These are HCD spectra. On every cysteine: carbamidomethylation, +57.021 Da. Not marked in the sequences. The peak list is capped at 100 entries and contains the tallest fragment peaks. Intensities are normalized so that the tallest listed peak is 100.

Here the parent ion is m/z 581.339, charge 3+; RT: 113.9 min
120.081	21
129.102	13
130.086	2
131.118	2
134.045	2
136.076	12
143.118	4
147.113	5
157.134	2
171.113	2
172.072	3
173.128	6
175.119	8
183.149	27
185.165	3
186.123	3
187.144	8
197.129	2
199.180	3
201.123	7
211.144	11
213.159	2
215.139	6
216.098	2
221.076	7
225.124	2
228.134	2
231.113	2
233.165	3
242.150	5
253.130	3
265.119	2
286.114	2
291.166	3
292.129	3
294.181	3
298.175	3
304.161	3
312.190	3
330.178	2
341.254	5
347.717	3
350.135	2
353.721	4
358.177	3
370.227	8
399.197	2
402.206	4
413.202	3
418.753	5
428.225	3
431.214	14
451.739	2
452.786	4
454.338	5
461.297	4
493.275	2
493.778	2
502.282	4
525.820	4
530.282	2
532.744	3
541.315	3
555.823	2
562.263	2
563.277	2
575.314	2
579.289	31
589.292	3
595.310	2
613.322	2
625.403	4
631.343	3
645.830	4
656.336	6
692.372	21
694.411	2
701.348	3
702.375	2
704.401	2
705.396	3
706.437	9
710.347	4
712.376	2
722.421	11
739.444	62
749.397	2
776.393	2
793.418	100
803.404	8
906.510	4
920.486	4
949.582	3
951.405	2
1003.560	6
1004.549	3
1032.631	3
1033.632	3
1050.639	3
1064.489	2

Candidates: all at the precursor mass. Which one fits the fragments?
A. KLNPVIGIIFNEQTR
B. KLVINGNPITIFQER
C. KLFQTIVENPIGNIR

B, peptide KLVINGNPITIFQER. Count the b and y ions that match: 1 for A, 17 for B and 1 for C.

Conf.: firm
Fragment ions: imm. F (120.081) | NG internal (172.072) | y1 (175.119) | PI-CO internal (183.149) | LV-CO internal (185.165) | IT-CO internal (187.144) | IT-H2O internal (197.129) | PI internal (211.144) | LV internal (213.159) | IT internal (215.139) | IN internal (228.134) | NGN internal (286.114) | PIT-H2O internal (294.181) | y2 (304.161) | PIT internal (312.190) | b3 (341.254) | b7 2+ (370.227) | INGN internal (399.197) | b8 2+ (418.753) | b4 (454.338) | y8-H2O 2+ (493.275) | y8-H2O 2+ iso1 (493.778) | y8 2+ (502.282) | b10 2+ (525.820) | y4-NH3 (562.263) | y4 (579.289) | b6 (625.403) | y5 (692.372) | b7-NH3 (722.421) | b7 (739.444) | y6-NH3 (776.393) | y6 (793.418) | y7 (906.510) | b9 (949.582) | y8 (1003.560) | b10 (1050.639)